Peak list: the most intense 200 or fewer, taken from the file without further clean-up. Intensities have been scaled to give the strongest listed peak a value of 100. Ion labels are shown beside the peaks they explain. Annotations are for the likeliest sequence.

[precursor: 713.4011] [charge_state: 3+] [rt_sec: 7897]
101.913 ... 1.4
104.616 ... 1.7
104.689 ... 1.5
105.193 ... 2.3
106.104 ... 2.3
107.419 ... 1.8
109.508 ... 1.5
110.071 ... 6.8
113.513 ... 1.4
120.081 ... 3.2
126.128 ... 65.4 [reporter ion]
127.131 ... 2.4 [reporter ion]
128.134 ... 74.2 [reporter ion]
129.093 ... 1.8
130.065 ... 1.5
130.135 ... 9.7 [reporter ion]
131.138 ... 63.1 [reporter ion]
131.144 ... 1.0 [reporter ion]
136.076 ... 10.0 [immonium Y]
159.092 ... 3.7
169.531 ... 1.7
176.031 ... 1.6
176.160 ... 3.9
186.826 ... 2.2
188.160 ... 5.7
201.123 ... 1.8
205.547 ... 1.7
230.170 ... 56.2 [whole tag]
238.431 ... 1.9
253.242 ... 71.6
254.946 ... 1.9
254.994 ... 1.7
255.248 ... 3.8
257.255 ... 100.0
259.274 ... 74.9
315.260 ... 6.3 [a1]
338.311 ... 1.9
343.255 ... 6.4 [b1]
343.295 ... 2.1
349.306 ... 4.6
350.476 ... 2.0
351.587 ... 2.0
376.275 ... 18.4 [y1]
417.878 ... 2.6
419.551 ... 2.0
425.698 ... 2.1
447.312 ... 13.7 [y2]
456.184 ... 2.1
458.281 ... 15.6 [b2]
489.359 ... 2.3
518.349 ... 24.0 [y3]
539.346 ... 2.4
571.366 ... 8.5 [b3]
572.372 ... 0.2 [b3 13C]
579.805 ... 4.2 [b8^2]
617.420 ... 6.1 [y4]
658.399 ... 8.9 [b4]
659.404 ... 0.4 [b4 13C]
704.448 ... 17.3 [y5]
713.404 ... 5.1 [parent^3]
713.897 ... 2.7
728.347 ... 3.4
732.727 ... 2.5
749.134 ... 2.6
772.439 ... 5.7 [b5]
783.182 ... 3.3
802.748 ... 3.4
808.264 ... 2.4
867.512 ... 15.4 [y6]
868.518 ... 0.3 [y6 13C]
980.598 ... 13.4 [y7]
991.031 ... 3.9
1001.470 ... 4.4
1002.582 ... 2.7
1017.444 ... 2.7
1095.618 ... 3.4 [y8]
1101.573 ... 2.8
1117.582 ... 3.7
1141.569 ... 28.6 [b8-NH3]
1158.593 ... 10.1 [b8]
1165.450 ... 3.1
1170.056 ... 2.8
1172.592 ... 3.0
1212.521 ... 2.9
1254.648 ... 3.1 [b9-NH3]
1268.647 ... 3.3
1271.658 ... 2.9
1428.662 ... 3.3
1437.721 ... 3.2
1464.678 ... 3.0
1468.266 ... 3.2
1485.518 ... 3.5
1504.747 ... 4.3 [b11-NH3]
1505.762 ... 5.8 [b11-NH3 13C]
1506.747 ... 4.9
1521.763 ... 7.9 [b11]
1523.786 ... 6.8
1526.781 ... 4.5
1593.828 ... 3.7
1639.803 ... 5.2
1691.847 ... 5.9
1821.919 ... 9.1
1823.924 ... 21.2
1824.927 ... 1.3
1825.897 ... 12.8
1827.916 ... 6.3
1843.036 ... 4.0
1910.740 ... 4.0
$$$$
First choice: (+229.16)-IDLSNRDDIYSVAAK(+229.16)
How sure: firm
PTMs: a TMT 6/10/11-plex tag on the N-terminus and a TMT 6/10/11-plex tag on K15
Theoretical neutral mass: 2137.1785 Da
Matched intensity: 51%
Bond coverage: 13 of 14
From protein: All-trans-retinol dehydrogenase (NAD+) (MGAL_10B071857, A0A8B6CKL4)

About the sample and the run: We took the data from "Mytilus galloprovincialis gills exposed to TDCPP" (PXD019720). The sample under study is from Mytilus galloprovincialis. Sample conditions: run type: fraction series; material: gills; mixed conditions: control, solvent control (acetone) and TDCPP 10 µg/L at 7 and 28 days; extract: high pH reversed-phase peptide fraction; fraction: fraction 5. Proteins were cut into peptides with trypsin. The measurements were made on LTQ Orbitrap Elite.